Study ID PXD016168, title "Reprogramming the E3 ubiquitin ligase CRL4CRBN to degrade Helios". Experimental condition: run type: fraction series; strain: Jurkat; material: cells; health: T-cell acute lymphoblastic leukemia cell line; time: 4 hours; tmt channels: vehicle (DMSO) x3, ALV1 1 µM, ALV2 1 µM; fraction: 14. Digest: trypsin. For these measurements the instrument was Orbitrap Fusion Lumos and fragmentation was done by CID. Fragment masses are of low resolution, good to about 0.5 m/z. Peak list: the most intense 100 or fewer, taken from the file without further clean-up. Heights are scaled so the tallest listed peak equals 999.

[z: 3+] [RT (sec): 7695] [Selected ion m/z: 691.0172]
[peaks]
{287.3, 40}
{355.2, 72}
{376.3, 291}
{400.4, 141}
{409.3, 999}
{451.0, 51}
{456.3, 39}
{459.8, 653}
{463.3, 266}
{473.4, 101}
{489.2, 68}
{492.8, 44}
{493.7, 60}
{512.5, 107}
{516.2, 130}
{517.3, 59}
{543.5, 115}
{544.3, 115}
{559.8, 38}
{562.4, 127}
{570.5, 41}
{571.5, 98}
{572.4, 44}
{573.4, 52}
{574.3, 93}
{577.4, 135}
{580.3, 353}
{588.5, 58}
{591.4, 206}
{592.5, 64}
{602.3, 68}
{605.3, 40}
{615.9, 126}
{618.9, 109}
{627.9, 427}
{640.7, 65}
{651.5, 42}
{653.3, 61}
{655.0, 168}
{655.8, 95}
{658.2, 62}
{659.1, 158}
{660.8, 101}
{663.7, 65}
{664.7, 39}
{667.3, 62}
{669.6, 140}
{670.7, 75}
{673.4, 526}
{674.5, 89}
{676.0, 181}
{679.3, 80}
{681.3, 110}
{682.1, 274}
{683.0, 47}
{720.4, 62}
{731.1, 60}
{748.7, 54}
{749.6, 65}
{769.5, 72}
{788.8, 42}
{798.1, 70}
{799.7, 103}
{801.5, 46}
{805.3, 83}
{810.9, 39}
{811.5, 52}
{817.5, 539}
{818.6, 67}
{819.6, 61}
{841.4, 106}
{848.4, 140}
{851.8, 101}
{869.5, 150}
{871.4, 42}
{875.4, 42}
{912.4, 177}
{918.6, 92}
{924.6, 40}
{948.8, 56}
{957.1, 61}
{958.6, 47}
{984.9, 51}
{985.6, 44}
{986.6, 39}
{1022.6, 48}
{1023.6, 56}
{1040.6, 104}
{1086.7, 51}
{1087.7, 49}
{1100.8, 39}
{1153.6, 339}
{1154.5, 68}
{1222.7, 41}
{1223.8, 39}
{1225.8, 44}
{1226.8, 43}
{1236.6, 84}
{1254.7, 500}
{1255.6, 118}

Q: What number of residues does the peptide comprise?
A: A total of 16 residues.

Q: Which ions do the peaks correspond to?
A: 376.3: y1, 463.3: y2, 591.4: y3, 720.4: y4, 817.5: y5, 409.3: y5^2, 918.6: y6, 459.8: y6^2, 580.3: y8^2, 615.9: y9^2, 769.5: y11^2, 798.1: y12^2, 681.3: b6, 841.4: b7, 912.4: b8, 1040.6: b9, 1153.6: b10, 577.4: b10^2, 1254.7: b11, 627.9: b11^2, 805.3: b14^2, 848.4: b15^2, 573.4: y3-H2O, 571.5: y8-H2O^2, 1236.6: b11-H2O, 618.9: b11-H2O^2, 592.5: y3 isotope, 818.6: y5 isotope, 1154.5: b10 isotope, 1255.6: b11 isotope

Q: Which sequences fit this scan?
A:
1. LTDFGFC(+57.02)AQITPEQSK(+229.16) (0.99)